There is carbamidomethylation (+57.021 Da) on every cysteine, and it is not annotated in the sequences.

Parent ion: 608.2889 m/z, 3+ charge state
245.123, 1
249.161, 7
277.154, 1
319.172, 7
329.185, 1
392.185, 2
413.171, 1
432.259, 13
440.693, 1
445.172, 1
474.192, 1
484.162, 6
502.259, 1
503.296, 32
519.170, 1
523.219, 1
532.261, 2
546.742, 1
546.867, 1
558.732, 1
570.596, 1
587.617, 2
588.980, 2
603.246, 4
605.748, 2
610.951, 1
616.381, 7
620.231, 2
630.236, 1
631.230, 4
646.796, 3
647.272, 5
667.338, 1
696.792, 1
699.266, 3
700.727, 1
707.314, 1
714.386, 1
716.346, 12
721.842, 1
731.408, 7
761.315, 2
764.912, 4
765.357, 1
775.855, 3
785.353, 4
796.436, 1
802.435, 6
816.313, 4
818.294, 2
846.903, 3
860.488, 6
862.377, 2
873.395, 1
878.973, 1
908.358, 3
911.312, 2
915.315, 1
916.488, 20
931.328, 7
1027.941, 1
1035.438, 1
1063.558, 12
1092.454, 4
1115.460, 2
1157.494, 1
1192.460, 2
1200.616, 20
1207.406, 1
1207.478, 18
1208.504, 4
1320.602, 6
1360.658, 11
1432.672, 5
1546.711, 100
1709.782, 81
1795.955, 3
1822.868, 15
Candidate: LYDACHFGGADLAIGSR
Certainty: confident
Competing matches: none found
Modified residues: only the fixed ones
Precursor mass error: -1.1 ppm
Share of listed intensity explained: 76%
Neutral mass: 1821.845 Da
Order not fixed by the main ion series: G15-R17
Explained peaks: 1546.711 y15+, 1709.782 y16+, 503.296 y5+, 1200.616 y12+, 916.488 y10+, 1207.478 b11+, 1822.868 precursor+, 432.259 y4+, 1063.558 y11+, 716.346 y14++, 1360.658 y13+, 731.408 y7+, 616.381 y6+, 249.161 a2+, 319.172 y3+, 802.435 y8+, 484.162 internal DACH, 1092.454 b10+, 392.185 b3+, 714.386 y7-NH3+, 570.596 y16+++, 277.154 b2+, 329.185 internal AIGS, 245.123 y2-NH3+, 546.742 b10++, 765.357 y15-NH3++

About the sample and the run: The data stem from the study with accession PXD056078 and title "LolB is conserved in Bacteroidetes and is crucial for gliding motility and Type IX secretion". Taxonomy: Flavobacterium johnsoniae. Proteins were subjected to digestion with trypsin. For these measurements the instrument was timsTOF Pro.